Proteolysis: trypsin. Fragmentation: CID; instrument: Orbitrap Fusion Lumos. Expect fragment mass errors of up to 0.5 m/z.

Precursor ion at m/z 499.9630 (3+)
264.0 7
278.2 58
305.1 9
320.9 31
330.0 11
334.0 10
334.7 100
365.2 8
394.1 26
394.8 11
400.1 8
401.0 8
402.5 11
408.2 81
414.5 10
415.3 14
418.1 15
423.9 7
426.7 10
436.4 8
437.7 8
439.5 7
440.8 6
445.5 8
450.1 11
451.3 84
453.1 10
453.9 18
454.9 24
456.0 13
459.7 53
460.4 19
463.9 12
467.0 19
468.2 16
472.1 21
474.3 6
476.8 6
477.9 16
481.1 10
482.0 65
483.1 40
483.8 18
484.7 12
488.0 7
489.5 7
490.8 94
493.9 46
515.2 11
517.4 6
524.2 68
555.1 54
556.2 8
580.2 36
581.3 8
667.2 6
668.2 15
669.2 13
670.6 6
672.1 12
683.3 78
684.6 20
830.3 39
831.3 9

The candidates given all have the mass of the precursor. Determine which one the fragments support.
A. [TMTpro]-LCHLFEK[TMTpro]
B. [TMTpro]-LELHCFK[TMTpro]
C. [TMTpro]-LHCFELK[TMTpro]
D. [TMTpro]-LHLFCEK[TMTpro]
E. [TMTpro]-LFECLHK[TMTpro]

D = [TMTpro]-LHLFCEK[TMTpro]. A count of matched b and y ions gives 7 for A, 4 for B, 8 for C, 14 for D and 5 for E.

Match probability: 98%
Labelled peaks: 278.2 b2++; 334.7 b3++; 408.2 b4++; 418.1 b1; 451.3 y1; 459.7 b5++; 472.1 y5++; 493.9 precursor-H2O+++; 515.2 b6-H2O++; 524.2 b6++; 555.1 b2; 556.2 b2 M+1; 580.2 y2; 581.3 y2 M+1; 683.3 y3; 830.3 y4; 831.3 y4 M+1